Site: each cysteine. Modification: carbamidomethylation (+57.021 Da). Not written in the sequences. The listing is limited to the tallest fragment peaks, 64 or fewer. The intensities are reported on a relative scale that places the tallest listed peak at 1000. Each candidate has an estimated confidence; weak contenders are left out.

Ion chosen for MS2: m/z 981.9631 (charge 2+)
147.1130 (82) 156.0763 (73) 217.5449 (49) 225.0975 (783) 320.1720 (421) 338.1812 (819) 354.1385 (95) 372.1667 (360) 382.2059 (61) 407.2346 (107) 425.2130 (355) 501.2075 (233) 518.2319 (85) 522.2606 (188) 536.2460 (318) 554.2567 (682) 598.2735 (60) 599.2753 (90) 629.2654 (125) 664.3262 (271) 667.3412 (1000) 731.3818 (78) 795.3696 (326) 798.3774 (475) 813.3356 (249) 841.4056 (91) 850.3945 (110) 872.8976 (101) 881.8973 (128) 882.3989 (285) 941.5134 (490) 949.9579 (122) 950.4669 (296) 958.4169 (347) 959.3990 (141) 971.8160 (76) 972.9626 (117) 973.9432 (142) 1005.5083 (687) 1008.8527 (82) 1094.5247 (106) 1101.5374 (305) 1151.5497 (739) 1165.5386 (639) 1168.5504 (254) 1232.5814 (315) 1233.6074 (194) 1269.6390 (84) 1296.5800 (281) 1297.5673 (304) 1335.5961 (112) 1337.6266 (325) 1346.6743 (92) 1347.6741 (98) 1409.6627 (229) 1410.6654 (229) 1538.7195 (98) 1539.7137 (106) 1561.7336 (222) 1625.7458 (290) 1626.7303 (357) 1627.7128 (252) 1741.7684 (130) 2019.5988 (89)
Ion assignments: 147.11: y1, 407.23: y3, 522.26: y4, 795.37: y6, 1005.51: y8, 1165.54: y9, 1296.58: y10, 1409.66: y11, 1538.72: y12, 1625.75: y13, 881.90: y14++, 338.18: b3, 425.21: b4, 554.26: b5, 667.34: b6, 798.38: b7, 958.42: b8, 1168.55: b10, 941.51: y8-CH4SO, 1101.54: y9-CH4SO, 1232.58: y10-CH4SO, 1561.73: y13-CH4SO, 872.90: y14-H2O++, 320.17: b3-H2O, 536.25: b5-H2O, 949.96: precursor-CH4SO++, 972.96: precursor-H2O++, 225.10: int(HS), 354.14: int(HSE), 1410.67: y11 isotope, 1539.71: y12 isotope
Peptide call: SLHSELMCPICLDM[Oxidation]LK (0.99)
Molecular formula: C82H139N21O26S4 | Calculated mass: 1961.9083 Da | Residues the ladder does not order: S1-L2, P9-I10, C11-L12, M14-L15

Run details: The origin of the sample is Homo sapiens. Sample details: strain: K562; treatment: none (nuclear proteome); extract: nuclear extract, FASP digest; method: label-free, SAX fractionation; fraction: SAX pH 4. The digestion used trypsin. Ions fragmented via HCD.